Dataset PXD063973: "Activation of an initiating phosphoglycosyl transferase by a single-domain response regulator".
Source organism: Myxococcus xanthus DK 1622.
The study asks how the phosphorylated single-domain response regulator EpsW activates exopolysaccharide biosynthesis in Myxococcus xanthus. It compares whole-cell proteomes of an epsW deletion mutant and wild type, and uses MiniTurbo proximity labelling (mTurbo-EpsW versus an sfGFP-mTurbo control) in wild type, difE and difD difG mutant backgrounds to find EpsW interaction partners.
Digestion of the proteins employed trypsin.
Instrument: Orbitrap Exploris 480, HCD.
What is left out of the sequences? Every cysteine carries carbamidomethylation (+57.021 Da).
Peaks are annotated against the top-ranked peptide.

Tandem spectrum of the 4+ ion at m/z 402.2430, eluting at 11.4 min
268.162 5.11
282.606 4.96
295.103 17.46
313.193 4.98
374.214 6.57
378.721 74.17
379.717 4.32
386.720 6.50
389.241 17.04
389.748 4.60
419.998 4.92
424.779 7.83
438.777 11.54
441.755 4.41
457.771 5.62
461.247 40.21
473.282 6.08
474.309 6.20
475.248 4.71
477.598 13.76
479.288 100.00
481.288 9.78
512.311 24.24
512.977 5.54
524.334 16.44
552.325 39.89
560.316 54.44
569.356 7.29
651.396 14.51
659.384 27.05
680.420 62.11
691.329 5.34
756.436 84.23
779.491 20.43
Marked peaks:
479.288: y14+++
756.436: y7
378.721: y7++
560.316: y5
461.247: y4
659.384: y6
512.311: y15+++
651.396: b7
481.288: b5
374.214: y3
Interpretation: AVGRPVAAKPVVSQAR - 98%
PTMs: none; Chemical formula: C70H124N24O19; Share of listed intensity explained: 60%; Backbone bonds with an ion: 9 of 15; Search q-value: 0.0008; Source protein: Vegetative protein (MXAN_7355, Q1CVW0); Protein positions: 85-100; Taxon: Myxococcus xanthus; Neutral mass: 1604.943 Da; Cleavage: one end was not made by the enzyme; Residues whose order the peaks leave open: G3-P5, V6-A7, A8-K9, Q14-R16